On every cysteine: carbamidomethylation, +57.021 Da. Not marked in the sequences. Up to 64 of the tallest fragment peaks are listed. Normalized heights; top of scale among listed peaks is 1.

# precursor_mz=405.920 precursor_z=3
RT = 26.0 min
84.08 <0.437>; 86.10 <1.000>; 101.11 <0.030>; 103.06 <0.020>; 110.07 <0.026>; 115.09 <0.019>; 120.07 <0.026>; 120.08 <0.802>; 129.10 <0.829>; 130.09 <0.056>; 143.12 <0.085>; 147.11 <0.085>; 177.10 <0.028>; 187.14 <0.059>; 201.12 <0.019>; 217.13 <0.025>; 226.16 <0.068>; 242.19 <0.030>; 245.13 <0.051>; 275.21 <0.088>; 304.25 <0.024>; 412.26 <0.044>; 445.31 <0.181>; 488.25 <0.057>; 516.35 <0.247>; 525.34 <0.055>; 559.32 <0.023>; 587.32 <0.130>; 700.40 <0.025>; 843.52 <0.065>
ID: FPKDVLAGLKK (99%)
Modifications: none
Monoisotopic mass: 1214.7387 Da
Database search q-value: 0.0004
Measured neutral mass: 1214.738 Da
Assignments:
147.11	y1
275.21	y2
445.31	y4
516.35	y5
843.52	y8
245.13	b2
488.25	b4
587.32	b5
700.40	b6
129.10	y1-H2O
130.09	y1-NH3
217.13	a2
559.32	a5
226.16	int PK
242.19	int LK
84.08	immonium K-NH3
86.10	immonium L/I
101.11	immonium K
120.08	immonium F

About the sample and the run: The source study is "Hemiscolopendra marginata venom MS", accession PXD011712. The sample originates from Hemiscolopendra marginata. Conditions of this sample: material: whole venom; treatment: spiked with E. coli protein standards. Protease: trypsin. Acquisition was done on Q Exactive.